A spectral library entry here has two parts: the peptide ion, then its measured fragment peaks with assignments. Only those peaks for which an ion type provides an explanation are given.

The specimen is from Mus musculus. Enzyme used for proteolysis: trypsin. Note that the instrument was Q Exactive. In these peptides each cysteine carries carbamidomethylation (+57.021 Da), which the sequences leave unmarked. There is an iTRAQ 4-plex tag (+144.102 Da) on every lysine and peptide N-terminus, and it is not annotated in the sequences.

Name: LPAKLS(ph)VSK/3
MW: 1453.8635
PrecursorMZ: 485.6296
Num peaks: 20
145.11 77 cleaved tag
230.20 14 a_1
258.19 14 b_1
291.21 12 y_1
344.24 1 internal AK
349.74 5 b_4 2+
360.24 1 y_2-H2O
378.25 13 y_2
386.29 1 internal KL
406.29 1 b_5 2+
441.29 12 internal PAK
452.97 24 precursor-H3PO4 3+
466.31 18 y_6-H3PO4 2+
477.32 3 y_3
501.83 21 y_7-H3PO4 2+
546.34 12 y_4-H3PO4
550.36 100 y_8-H3PO4 2+
554.38 5 internal PAKL
659.42 15 y_5-H3PO4
1002.65 3 y_7-H3PO4
Certainty: 99%